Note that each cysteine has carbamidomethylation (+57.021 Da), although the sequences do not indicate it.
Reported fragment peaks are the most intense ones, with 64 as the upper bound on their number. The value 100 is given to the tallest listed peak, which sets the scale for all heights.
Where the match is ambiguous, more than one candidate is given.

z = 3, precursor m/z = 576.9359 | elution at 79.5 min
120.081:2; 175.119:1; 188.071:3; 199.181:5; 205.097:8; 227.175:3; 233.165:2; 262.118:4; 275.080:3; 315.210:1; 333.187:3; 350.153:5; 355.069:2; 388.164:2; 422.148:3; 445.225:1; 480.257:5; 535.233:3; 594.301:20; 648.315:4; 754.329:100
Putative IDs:
  LFCNINNVCNFASR (99%)
Modified residues: only the fixed ones
Formula: C73H113N23O22S2
Mass error: -0.8 ppm
Matched intensity: 84%
Backbone bonds with an ion: 7 of 13
Cleavage: one end was not made by the enzyme
Residues the ladder does not order: L1-N4, N6-V8, A12-S13
Peaks accounted for:
120.081,Imm-F
175.119,y1
233.165,a2
262.118,NF internal
275.080,CN internal
333.187,y3
388.164,CNI internal
422.148,FCN internal
480.257,y4
535.233,b4
594.301,y5
648.315,b5
754.329,y6

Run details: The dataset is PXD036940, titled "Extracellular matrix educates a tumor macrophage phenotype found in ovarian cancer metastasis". Taxonomy: Homo sapiens. Sample conditions: clinical group: ovarian cancer metastasis; extract: ECM enrichment, urea solubilization, trypsin digest. Protease used: trypsin. The mass spectrometer was Q Exactive.